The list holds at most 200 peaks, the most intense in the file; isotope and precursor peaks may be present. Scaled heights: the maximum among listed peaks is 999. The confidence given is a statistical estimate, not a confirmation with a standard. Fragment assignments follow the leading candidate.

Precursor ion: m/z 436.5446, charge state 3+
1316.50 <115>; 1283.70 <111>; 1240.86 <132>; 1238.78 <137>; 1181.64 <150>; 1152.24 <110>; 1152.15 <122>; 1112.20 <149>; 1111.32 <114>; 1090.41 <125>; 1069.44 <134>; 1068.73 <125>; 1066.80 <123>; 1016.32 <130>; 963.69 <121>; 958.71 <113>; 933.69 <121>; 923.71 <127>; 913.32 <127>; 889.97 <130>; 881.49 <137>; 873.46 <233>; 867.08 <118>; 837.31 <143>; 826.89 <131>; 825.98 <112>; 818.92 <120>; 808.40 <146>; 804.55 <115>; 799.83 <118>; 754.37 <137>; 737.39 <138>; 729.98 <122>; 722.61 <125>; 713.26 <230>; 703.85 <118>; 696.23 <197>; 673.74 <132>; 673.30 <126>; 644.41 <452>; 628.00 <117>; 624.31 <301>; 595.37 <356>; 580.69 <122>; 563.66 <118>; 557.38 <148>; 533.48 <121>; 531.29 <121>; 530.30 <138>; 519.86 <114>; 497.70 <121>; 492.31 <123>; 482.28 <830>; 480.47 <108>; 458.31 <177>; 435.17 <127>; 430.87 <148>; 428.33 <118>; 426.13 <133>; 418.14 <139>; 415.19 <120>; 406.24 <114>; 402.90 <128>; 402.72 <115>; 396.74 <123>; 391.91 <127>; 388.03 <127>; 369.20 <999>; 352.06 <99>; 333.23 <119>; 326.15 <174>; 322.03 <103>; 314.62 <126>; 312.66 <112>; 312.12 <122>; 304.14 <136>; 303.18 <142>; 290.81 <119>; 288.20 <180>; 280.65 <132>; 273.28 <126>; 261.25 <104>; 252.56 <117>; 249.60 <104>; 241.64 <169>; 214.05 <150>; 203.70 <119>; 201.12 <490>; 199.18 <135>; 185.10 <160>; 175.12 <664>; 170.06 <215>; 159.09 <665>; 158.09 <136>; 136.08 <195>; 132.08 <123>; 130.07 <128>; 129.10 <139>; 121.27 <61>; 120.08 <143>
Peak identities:
| m/z | ion |
|---|---|
| 136.08 | imm(Y) |
| 158.09 | y_1-NH3 |
| 159.09 | imm(W) |
| 175.12 | y_1 |
| 185.10 | y_3^2+ |
| 241.64 | y_4^2+ |
| 369.20 | y_3 |
| 426.13 | int. M(+15.99)YD |
| 430.87 | prec-NH3^3+ |
| 482.28 | y_4 |
| 595.37 | y_5 |
| 713.26 | b_5 |
| 873.46 | y_7 |
Likeliest peptide: WTM(+15.99)YDILGHR
Certainty: secure
Monoisotopic mass: 1306.6128 Da
Matched intensity: 29%
Bond coverage: 5 of 9
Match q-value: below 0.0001
From protein: Uncharacterized protein (CHLRE_07g332300v5, A0A2K3DJX6)
Residues: 458-467
Organism: Chlamydomonas reinhardtii
Precursor neutral mass: 1306.612 Da

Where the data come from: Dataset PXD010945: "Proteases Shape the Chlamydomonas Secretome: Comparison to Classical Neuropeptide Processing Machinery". The sample was obtained from Chlamydomonas reinhardtii. Experimental condition: material: soluble secretome of mating gametes; extract: SDS-PAGE gel slice, tryptic digest. Digestion was done with trypsin. Analysis was carried out on Orbitrap Fusion.